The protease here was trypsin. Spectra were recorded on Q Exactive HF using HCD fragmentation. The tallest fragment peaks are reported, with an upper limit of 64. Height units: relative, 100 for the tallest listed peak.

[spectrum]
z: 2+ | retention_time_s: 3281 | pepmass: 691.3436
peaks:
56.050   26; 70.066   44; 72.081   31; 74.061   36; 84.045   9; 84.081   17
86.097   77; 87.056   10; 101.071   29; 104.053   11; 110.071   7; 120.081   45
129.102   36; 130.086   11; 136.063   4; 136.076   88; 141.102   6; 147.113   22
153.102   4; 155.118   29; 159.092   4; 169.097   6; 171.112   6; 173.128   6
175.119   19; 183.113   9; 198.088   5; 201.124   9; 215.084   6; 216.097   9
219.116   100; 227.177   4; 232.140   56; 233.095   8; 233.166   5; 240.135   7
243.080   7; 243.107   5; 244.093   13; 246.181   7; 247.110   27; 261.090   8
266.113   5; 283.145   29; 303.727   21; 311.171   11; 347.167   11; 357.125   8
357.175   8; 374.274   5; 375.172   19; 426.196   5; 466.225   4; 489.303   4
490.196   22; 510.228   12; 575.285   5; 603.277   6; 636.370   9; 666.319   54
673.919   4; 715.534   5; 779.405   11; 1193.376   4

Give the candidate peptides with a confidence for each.
1. M[Oxidation]VQDLIGVYDGR (99%)

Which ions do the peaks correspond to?
219.116 = a2+; 136.076 = immonium Y; 86.097 = immonium L/I; 232.140 = y2+; 666.319 = y6+; 72.081 = immonium V; 101.071 = immonium Q; 247.110 = b2+; 490.196 = b4+; 375.172 = b3+; 175.119 = y1+; 244.093 = int(QD); 510.228 = y4+; 104.053 = immonium M; 311.171 = b3-CH4SO+; 779.405 = y7+; 347.167 = y3+; 84.045 = immonium Q-NH3; 216.097 = int(QD-CO); 183.113 = b2-CH4SO+; 357.175 = int(QDL); 171.112 = int(IG); 603.277 = b5+; 426.196 = b4-CH4SO+; 575.285 = a5+; 227.177 = int(LI)

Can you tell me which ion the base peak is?
What appears at m/z 219.116 is a2+, namely the first 2 residues (MV), charge 1+, minus CO.

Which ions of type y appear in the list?
y1, y2, y3, y4, y6 and y7.

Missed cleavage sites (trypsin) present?
Zero.